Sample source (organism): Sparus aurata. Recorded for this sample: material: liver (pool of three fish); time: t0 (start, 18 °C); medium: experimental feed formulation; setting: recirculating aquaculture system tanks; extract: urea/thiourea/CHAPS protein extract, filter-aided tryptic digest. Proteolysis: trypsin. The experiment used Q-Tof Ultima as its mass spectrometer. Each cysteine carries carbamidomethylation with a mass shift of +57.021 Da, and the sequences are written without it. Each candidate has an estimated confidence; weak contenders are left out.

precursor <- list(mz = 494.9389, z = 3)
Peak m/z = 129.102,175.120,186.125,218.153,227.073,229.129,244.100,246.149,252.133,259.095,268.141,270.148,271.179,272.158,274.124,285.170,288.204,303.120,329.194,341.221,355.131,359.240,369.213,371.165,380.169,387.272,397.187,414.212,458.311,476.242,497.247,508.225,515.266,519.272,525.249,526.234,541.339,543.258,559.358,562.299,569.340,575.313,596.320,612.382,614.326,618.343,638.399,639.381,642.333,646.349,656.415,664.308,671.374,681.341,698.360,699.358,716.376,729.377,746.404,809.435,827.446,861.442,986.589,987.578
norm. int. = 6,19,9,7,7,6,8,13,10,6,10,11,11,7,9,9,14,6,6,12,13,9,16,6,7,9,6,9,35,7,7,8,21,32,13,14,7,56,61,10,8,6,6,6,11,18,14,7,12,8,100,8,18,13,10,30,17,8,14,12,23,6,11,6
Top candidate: QREEVGKPTAVIR (high, 99%)
Modifications: none
Formula: C63H111N21O20
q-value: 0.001
From protein: Dihydropyrimidinase (DPYS, A0A671VFD2)
Location: 474-486
Peak annotations: y1 at 175.120; y2 at 288.204; y3 at 387.272; y4 at 458.311; y5 at 559.358; y6 at 656.415; b2 at 285.170; b3 at 414.212; b4 at 543.258; b5 at 642.333; b6 at 699.358; b7 at 827.446; y2-NH3 at 271.179; y5-H2O at 541.339; y6-H2O at 638.399; y6-NH3 at 639.381; b2-NH3 at 268.141; b3-NH3 at 397.187; b4-H2O at 525.249; b4-NH3 at 526.234; b6-H2O at 681.341; b7-H2O at 809.435; b12-NH3(2+) at 646.349; a4 at 515.266; a5 at 614.326; internal GK at 186.125; internal PTA-H2O at 252.133; internal EE at 259.095; internal PTA at 270.148; internal TAV at 272.158; internal PTAV at 369.213